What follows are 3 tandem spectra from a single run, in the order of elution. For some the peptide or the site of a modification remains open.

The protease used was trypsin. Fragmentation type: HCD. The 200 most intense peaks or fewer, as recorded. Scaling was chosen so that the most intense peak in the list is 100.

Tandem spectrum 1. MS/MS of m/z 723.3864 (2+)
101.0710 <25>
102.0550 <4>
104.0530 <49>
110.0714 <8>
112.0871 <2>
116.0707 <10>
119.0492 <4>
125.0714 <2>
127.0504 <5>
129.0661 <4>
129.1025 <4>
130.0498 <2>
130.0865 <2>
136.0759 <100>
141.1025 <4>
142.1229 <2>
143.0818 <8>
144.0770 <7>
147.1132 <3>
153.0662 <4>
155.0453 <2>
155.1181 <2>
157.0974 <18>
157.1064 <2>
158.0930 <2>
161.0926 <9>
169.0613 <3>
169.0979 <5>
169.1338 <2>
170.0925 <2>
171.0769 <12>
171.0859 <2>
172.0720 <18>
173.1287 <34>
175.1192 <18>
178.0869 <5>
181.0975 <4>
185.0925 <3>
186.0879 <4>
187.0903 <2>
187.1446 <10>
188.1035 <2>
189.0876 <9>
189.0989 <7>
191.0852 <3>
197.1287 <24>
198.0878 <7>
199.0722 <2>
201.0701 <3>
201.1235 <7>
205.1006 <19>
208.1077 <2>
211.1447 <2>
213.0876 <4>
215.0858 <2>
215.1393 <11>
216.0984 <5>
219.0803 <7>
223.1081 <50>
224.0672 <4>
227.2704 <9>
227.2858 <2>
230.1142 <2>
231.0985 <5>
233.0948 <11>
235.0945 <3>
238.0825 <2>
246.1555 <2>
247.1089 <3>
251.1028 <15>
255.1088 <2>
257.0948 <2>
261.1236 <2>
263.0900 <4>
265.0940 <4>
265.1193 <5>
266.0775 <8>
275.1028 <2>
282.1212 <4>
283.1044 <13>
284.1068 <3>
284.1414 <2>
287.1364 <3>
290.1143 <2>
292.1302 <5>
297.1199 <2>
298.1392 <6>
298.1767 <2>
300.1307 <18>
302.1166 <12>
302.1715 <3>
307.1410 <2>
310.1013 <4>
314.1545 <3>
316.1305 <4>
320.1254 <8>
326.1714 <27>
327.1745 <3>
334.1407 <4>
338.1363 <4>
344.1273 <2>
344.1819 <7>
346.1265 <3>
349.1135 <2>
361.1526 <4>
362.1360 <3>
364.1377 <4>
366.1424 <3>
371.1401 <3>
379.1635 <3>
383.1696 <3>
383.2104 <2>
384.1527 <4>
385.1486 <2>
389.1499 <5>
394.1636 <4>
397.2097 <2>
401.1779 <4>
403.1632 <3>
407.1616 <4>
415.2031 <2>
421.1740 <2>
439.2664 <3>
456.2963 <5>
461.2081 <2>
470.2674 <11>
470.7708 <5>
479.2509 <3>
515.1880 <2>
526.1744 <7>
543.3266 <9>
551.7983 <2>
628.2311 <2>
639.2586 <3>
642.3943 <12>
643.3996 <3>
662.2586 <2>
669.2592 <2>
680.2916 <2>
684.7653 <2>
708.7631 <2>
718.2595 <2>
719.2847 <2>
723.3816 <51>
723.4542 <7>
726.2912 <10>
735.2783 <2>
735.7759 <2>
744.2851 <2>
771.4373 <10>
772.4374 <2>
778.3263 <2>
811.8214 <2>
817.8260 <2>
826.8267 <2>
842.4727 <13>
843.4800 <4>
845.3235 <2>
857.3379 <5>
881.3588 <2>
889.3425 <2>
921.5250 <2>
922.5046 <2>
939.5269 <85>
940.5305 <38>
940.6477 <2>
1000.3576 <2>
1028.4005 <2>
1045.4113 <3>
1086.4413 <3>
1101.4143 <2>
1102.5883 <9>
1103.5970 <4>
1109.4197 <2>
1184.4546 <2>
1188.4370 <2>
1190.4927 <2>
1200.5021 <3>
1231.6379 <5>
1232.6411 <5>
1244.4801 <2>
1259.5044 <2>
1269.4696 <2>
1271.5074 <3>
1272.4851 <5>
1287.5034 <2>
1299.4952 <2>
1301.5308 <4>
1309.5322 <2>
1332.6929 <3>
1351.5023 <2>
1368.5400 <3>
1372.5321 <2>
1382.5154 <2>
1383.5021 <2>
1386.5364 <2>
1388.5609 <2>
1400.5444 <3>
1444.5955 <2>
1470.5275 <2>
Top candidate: ITEYPAEVSPLAR
Assignment confidence: high
Precursor error: +1.4 ppm
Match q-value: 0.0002
Cleavage: one end was not made by the enzyme
Identified fragments: 175.12 -> y1 +R | 246.16 -> y2 +A | 456.30 -> y4 +PL | 543.33 -> y5 +S | 642.39 -> y6 +V | 771.44 -> y7 +E | 842.47 -> y8 +A | 939.53 -> y9 +P | 470.27 -> y9 2+ | 1102.59 -> y10 +Y | 551.80 -> y10 2+ | 1231.64 -> y11 +E | 1332.69 -> y12 +T | 215.14 -> b2 +IT | 344.18 -> b3 +E | 158.09 -> y1-NH3 | 439.27 -> y4-NH3 | 921.53 -> y9-H2O | 922.50 -> y9-NH3 | 197.13 -> b2-H2O | 326.17 -> b3-H2O | 187.14 -> a2 | 723.38 -> p 2+ | 298.14 -> internal-PAE | 298.18 -> internal-SPL | 394.16 -> internal-TEY | 397.21 -> internal-PAEV | 102.06 -> Imm-E | 112.09 -> Imm-R-NH3 | 136.08 -> Imm-Y | 327.17 -> b3-H2O 13C | 470.77 -> y9 2+ 13C | 643.40 -> y6 13C | 772.44 -> y7 13C | 843.48 -> y8 13C | 940.53 -> y9 13C | 1103.60 -> y10 13C | 1232.64 -> y11 13C

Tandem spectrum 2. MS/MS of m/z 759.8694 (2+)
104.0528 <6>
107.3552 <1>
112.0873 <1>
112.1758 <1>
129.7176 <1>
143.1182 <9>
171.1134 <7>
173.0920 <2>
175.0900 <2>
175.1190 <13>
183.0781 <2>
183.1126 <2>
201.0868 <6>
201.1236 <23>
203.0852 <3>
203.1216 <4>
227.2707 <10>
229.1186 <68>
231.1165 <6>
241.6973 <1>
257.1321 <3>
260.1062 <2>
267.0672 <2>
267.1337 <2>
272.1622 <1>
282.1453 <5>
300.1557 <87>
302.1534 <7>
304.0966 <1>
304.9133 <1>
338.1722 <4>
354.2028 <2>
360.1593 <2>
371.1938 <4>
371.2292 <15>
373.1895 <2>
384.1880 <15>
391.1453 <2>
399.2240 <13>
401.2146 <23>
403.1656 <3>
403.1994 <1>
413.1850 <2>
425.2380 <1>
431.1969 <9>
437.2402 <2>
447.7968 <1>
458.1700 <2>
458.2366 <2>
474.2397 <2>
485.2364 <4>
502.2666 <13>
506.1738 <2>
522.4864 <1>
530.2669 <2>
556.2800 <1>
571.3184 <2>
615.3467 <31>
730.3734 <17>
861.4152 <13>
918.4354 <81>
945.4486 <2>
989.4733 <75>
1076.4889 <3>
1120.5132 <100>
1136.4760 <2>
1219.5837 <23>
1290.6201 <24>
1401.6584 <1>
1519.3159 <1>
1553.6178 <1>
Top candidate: IDAVMAGMDITPER
Assignment confidence: medium
Alternatives: VEAVMAGMDITPER [very low]
The evidence is split between these peptides.
Identified fragments, assuming the first: 175.12 -> y1 +R | 401.21 -> y3 +PE | 502.27 -> y4 +T | 615.35 -> y5 +I | 730.37 -> y6 +D | 861.42 -> y7 +M | 918.44 -> y8 +G | 989.47 -> y9 +A | 1120.51 -> y10 +M | 1219.58 -> y11 +V | 1290.62 -> y12 +A | 229.12 -> b2 +ID | 300.16 -> b3 +A | 399.22 -> b4 +V | 530.27 -> b5 +M | 384.19 -> y3-NH3 | 485.24 -> y4-NH3 | 282.15 -> b3-H2O | 201.12 -> a2 | 272.16 -> a3 | 371.23 -> a4 | 143.12 -> internal-AV-CO | 171.11 -> internal-AV | 175.09 -> internal-MA-CO | 203.09 -> internal-MA | 203.12 -> internal-VM-CO | 231.12 -> internal-VM | 260.11 -> internal-MAG | 302.15 -> internal-AVM | 304.10 -> internal-GMD | 360.16 -> internal-MDI | 373.19 -> internal-AVMA | 391.15 -> internal-MAGM | 104.05 -> Imm-M | 112.09 -> Imm-R-NH3

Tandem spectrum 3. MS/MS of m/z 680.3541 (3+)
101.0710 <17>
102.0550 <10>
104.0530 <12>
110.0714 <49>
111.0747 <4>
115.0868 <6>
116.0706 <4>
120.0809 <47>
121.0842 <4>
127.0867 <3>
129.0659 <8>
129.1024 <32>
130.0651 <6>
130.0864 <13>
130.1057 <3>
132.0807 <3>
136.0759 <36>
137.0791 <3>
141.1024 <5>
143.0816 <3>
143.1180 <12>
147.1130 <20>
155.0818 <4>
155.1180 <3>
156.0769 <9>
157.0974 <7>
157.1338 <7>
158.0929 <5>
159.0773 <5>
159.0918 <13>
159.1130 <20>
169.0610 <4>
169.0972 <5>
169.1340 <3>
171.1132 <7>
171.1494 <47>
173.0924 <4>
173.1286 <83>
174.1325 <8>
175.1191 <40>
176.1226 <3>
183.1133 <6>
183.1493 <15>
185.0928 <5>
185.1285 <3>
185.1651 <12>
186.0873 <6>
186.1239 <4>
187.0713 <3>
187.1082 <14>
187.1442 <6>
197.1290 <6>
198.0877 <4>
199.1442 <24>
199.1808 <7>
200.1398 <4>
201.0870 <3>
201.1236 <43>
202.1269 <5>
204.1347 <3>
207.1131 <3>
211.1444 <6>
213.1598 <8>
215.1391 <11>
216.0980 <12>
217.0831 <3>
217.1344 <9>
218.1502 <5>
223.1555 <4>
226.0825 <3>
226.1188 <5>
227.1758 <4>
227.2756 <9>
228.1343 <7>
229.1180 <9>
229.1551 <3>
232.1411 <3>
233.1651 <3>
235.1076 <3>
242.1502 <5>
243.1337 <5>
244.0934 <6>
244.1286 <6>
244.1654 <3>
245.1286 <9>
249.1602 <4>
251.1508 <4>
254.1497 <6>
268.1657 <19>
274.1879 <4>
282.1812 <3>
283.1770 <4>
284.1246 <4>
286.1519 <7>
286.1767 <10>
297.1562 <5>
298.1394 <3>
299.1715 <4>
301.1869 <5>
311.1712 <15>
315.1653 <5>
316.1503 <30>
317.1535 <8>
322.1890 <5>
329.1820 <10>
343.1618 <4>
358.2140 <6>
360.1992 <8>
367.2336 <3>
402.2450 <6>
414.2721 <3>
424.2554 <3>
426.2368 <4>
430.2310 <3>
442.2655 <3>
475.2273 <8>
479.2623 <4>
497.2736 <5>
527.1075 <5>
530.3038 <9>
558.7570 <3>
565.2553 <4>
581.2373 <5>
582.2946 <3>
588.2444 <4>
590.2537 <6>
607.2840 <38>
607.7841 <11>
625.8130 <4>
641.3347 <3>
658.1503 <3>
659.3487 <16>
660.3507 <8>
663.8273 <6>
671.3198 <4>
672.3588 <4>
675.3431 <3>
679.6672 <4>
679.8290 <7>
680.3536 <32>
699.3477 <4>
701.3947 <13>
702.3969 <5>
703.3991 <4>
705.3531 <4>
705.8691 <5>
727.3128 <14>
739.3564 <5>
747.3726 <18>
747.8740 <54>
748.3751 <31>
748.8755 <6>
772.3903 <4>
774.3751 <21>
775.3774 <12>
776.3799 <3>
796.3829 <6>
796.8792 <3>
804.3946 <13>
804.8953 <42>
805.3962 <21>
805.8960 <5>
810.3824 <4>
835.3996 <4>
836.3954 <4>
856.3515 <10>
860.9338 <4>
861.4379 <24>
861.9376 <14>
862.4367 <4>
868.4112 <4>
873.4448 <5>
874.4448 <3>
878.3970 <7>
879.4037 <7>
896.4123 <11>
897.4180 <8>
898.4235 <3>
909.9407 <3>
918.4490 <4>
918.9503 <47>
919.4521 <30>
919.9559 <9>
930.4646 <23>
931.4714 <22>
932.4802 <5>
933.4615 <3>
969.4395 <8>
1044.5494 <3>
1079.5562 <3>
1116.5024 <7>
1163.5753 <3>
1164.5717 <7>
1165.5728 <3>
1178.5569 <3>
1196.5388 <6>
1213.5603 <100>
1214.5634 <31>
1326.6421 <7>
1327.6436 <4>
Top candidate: VVSVGASLIPFLEHDDANR
Assignment confidence: fairly high
Precursor error: -3.9 ppm
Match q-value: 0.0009
Cleavage: one end was not made by the enzyme
Identified fragments: 175.12 -> y1 +R | 360.20 -> y3 +AN | 475.23 -> y4 +D | 590.25 -> y5 +D | 727.31 -> y6 +H | 856.35 -> y7 +E | 969.44 -> y8 +L | 1116.50 -> y9 +F | 558.76 -> y9 2+ | 1213.56 -> y10 +P | 607.28 -> y10 2+ | 1326.64 -> y11 +I | 663.83 -> y11 2+ | 199.14 -> b2 +VV | 286.18 -> b3 +S | 442.27 -> b5 +VG | 158.09 -> y1-NH3 | 1196.54 -> y10-NH3 | 268.17 -> b3-H2O | 367.23 -> b4-H2O | 424.26 -> b5-H2O | 171.15 -> a2 | 414.27 -> a5 | 680.35 -> p 3+ | 198.09 -> internal-GAS-H2O | 216.10 -> internal-GAS | 226.12 -> internal-SVG-H2O | 228.13 -> internal-VGA | 244.13 -> internal-SVG | 315.17 -> internal-SVGA | 329.18 -> internal-GASL | 358.21 -> internal-IPF | 102.06 -> Imm-E | 110.07 -> Imm-H | 120.08 -> Imm-F | 111.07 -> Imm-H 13C | 121.08 -> Imm-F 13C | 176.12 -> y1 13C | 607.78 -> y10 2+ 13C | 1214.56 -> y10 13C | 1327.64 -> y11 13C